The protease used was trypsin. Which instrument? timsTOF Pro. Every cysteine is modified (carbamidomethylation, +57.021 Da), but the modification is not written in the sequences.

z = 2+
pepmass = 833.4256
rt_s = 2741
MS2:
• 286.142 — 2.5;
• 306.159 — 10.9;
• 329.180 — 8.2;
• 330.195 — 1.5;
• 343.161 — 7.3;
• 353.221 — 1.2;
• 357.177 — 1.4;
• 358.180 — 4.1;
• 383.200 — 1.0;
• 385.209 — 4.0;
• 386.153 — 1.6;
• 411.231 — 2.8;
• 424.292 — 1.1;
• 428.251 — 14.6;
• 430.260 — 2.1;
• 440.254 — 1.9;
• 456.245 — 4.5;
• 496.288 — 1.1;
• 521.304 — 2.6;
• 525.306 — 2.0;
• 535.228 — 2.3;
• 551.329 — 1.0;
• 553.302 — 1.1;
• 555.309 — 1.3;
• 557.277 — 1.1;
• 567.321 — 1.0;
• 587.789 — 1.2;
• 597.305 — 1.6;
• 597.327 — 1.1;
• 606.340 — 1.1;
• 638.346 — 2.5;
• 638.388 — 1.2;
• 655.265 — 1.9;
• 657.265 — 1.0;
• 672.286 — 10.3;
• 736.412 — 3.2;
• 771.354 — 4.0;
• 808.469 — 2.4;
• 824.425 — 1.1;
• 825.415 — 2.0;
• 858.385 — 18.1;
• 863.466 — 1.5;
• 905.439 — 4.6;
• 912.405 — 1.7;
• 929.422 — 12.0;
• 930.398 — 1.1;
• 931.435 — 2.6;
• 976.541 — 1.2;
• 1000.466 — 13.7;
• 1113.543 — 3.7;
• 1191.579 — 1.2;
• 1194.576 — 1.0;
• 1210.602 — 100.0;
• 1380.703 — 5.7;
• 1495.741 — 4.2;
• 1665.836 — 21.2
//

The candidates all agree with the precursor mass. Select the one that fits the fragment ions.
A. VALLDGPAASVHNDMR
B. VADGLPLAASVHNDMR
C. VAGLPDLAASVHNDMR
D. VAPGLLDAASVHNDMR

B fits best.

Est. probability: 99%
Identified fragments: 1210.602 = y(11) | 1665.836 = prec | 858.385 = y(7) | 428.251 = a(5) | 1000.466 = y(9) | 929.422 = y(8) | 306.159 = y(2) | 672.286 = y(5) | 329.180 = int AASV | 343.161 = b(4) | 1380.703 = y(13) | 456.245 = b(5) | 1495.741 = y(14) | 771.354 = y(6) | 1113.543 = y(10) | 286.142 = b(3) | 808.469 = b(9) | 535.228 = y(4) | 525.306 = a(6) | 440.254 = int PLAAS | 655.265 = y(5)-NH3 | 912.405 = y(8)-NH3 | 357.177 = int ADGL | 353.221 = int PLAA | 976.541 = b(11)-H2O | 553.302 = b(6) | 824.425 = prec-H2O²⁺ | 557.277 = y(10)²⁺